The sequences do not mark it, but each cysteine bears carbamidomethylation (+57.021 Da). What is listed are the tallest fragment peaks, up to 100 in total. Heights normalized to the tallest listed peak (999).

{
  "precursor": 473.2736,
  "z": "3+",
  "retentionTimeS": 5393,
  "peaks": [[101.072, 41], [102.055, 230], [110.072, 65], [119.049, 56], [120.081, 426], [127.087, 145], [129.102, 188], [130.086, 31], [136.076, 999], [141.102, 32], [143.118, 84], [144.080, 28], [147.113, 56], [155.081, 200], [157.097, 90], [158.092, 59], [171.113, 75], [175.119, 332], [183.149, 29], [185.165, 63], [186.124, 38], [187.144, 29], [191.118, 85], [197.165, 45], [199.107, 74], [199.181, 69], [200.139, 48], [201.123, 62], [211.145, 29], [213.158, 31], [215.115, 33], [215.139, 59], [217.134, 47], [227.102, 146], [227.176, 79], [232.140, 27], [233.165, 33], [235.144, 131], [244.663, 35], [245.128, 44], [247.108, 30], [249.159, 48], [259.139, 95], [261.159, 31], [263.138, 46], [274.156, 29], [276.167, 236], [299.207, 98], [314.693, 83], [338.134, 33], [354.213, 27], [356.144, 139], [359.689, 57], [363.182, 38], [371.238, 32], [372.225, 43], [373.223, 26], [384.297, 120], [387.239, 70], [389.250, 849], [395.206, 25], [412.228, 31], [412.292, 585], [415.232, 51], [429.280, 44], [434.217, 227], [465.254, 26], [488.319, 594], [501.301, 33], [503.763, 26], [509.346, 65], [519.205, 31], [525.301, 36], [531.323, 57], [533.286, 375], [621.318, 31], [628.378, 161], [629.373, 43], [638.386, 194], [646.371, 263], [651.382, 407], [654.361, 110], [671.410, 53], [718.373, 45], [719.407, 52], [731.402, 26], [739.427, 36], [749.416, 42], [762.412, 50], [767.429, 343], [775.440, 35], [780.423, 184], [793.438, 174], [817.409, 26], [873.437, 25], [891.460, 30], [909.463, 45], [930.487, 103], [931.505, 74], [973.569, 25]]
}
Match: KGIIPEEYVLTR
Probability correct: 0.99
Formula: C65H108N16O19; Monoisotopic mass: 1416.7977 Da; Mass error: +0.9 ppm; Backbone bonds with an ion: 10 of 11; Protein match: ATP-sensitive inward rectifier potassium channel 11 (Kcnj11, Q61743); Residues: 5-16
What each peak is: 175.119 y1 | 276.167 y2 | 389.250 y3 | 488.319 y4 | 244.663 y4^2+ | 651.382 y5 | 780.423 y6 | 909.463 y7 | 503.763 y8^2+ | 186.124 b2 | 299.207 b3 | 412.292 b4 | 509.346 b5 | 638.386 b6 | 767.429 b7 | 930.487 b8 | 158.092 y1-NH3 | 259.139 y2-NH3 | 371.238 y3-H2O | 372.225 y3-NH3 | 762.412 y6-H2O | 891.460 y7-H2O | 141.102 b3-H2O^2+ | 749.416 b7-H2O | 384.297 a4 | 143.118 int(GI-CO) | 171.113 int(GI) | 183.149 int(IP-CO) | 185.165 int(VL-CO) | 187.144 int(LT-CO) | 199.107 int(PE-CO) | 199.181 int(II-CO) | 211.145 int(IP) | 213.158 int(VL) | 215.139 int(LT) | 227.102 int(PE) | 227.176 int(II) | 235.144 int(YV-CO) | 263.138 int(YV) | 338.134 int(PEE-H2O) | 356.144 int(PEE) | 519.205 int(PEEY) | 102.055 E immonium | 136.076 Y immonium
Likely also present: GPFLVAMGR, charge 2, m/z 474.26; its peaks: 155.081 b2 | 232.140 y2 | 363.182 y3 | 415.232 b4 | 434.217 y4 | 533.286 y5 | 646.371 y6 | 793.438 y7

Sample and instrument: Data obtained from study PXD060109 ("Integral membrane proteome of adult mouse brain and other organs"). Sample origin: Mus musculus. Sample conditions: genotype: wild type; material: skeletal muscle; extract: integral membrane fraction (carbonate-extracted); time: adult. Protease used: trypsin.